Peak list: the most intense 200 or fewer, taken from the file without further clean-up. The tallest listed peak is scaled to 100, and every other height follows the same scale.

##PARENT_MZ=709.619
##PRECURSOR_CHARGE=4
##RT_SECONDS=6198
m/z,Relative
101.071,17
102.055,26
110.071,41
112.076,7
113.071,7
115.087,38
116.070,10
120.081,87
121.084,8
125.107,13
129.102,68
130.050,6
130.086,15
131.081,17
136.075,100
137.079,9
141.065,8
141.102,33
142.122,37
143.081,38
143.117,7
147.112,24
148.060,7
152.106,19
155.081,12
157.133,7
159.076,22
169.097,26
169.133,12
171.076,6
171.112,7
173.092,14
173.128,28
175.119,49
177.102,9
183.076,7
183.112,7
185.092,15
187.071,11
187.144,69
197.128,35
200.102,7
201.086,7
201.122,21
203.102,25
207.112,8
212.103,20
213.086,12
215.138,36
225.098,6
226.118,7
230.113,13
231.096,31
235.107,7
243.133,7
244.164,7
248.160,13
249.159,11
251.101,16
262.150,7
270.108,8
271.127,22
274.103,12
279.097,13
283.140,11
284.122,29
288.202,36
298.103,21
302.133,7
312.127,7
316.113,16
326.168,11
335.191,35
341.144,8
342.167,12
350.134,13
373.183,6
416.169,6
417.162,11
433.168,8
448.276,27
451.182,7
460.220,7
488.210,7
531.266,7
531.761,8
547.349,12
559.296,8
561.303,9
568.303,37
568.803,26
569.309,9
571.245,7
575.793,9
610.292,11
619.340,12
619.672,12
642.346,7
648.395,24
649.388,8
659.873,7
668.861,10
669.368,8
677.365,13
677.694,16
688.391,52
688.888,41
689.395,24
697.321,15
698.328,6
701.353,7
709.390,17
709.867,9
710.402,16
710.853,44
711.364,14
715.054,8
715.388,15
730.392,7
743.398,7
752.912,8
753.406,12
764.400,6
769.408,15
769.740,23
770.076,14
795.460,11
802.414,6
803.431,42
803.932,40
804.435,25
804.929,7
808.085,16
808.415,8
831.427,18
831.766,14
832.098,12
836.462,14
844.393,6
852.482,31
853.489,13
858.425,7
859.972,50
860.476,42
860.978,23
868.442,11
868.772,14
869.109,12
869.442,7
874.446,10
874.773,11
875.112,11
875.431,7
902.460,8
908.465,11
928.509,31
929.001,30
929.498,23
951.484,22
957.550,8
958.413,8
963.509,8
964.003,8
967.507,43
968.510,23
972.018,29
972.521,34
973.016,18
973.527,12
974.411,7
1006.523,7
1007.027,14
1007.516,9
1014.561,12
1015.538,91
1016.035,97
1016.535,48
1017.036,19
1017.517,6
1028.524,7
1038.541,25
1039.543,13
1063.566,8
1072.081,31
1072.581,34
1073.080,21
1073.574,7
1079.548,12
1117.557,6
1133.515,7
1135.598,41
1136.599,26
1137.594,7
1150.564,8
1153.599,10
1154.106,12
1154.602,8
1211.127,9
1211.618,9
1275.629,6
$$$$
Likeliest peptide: LTEADYLSSHLTEGPHRVVAHLYAR [99%]
Mods: none | Monoisotopic mass: 2834.4464 Da | Explained intensity: 45% | Protein match: Tudor-interacting repair regulator protein (NUDT16L1, Q9BRJ7) | Residues: 91-115 | Stretches of unproven order: L1-T2, P15-V19, A20-A24
Identified fragments: 102.055 [imm(E)]; 110.071 [imm(H)]; 136.075 [imm(Y)]; 137.079 [imm(Y) iso1]; 175.119 [y1]; 187.144 [a2]; 197.128 [b2-H2O]; 215.138 [b2]; 284.122 [internal EGP]; 298.103 [internal EAD-H2O]; 302.133 [internal TEA]; 312.127 [internal SSH]; 316.113 [internal EAD]; 326.168 [b3-H2O]; 350.134 [internal ADY]; 417.162 [internal TEAD]; 619.340 [y16+++]; 619.672 [y16+++ iso1]; 642.346 [y5-NH3]; 659.873 [y11++]; 677.365 [y18+++]; 677.694 [y18+++ iso1]; 688.391 [y12++]; 688.888 [y12++ iso1]; 689.395 [y12++ iso2]; 715.054 [y19+++]; 715.388 [y19+++ iso1]; 730.392 [y6]; 752.912 [y13++]; 769.408 [y20+++]; 769.740 [y20+++ iso1]; 770.076 [y20+++ iso2]; 803.431 [y14++]; 803.932 [y14++ iso1]; 804.435 [y14++ iso2]; 804.929 [y14++ iso3]; 831.427 [y22+++]; 831.766 [y22+++ iso1]; 832.098 [y22+++ iso2]; 859.972 [y15++]; 860.476 [y15++ iso1]; 860.978 [y15++ iso2]; 874.446 [y23+++]; 874.773 [y23+++ iso1]; 875.112 [y23+++ iso2]; 928.509 [y16++]; 963.509 [y17-NH3++]; 964.003 [y17-NH3++ iso1]; 972.018 [y17++]; 972.521 [y17++ iso1]; 973.016 [y17++ iso2]; 1006.523 [y18-H2O++]; 1007.027 [y18-NH3++]; 1015.538 [y18++]; 1016.035 [y18++ iso1]; 1016.535 [y18++ iso2]; 1017.036 [y18++ iso3]; 1063.566 [y19-NH3++]; 1072.081 [y19++]; 1072.581 [y19++ iso1]; 1073.080 [y19++ iso2]; 1073.574 [y19++ iso3]; 1153.599 [y20++]; 1154.106 [y20++ iso1]; 1154.602 [y20++ iso2]; 1211.127 [y21++]; 1211.618 [y21++ iso1]

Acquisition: Sample: Homo sapiens. The study maps proteome changes in primary human peripheral blood mononuclear cells upon inflammatory stimulation and the counter-regulation by dexamethasone. This dataset holds the nuclear protein fraction of inflammation-stimulated cells from three donors, each split into four parts measured in duplicate. Experimental condition: material: peripheral blood mononuclear cells; treatment: inflammatory stimulation; extract: nuclear proteins; method: Q Exactive LC-MS/MS. Proteins were cut into peptides with trypsin. The method of fragmentation was HCD.